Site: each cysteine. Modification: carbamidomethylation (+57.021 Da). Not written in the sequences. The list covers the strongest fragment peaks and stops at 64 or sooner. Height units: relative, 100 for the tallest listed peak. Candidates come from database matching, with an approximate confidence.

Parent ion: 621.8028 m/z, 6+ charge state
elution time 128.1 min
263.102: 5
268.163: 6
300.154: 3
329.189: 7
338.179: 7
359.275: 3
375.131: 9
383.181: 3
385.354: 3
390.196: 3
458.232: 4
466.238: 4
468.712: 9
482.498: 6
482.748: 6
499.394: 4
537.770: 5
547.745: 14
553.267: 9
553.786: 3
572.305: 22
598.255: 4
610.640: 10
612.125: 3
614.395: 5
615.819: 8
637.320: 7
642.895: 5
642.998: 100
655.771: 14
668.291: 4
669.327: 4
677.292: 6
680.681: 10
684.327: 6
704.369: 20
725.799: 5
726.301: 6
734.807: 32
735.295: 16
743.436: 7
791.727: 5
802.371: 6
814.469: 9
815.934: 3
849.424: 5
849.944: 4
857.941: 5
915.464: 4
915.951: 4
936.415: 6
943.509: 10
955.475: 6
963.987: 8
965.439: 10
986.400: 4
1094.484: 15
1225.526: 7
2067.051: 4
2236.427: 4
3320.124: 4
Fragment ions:
y3 +GPR 329.189
y4 +E 458.232
y6 +PE 684.327
y9^2 +PRH 537.770
y10^2 +R 615.819
y14^2 857.941
y14^3 572.305
y15^2 +D 915.464
y15^3 610.640
y16^2 +P 963.987
y16^3 642.998
y17^3 +L 680.681
y18^3 +A 704.369
y20^3 +DF 791.727
b7 802.371
b8 +Y 965.439
b9 +E 1094.484
b9^2 547.745
b10 +M 1225.526
b11^2 +Q 677.292
b12^2 +D 734.807
y14-NH3^2 849.424
y16-NH3^2 955.475
b11-H2O^2 668.291
b12-H2O^2 725.799
b12-NH3^2 726.301
int(FD) 263.102
int(MQD) 375.131
Best candidate: TGPFDRQYEMQDFALPDLELERPRHPEEGPR
Estimated confidence: confident
Mods: none
Monoisotopic mass: 3724.7692 Da
Precursor error: +1.0 ppm
Bond coverage: 16 of 30
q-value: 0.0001
Protein: Putative thiosulfate sulfurtransferase, mitochondrial (C4B63_18g165, A0A2V2VMV5)
Location: 209-239
Residues the ladder does not order: T1-Q7, L18-E21, P23-H25, P26-E27, G29-R31

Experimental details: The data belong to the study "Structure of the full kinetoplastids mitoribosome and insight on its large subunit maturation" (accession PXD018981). The study covers Leishmania tarentolae and Trypanosoma cruzi cruzi. Digestion was done with trypsin. Instrument | Q Exactive.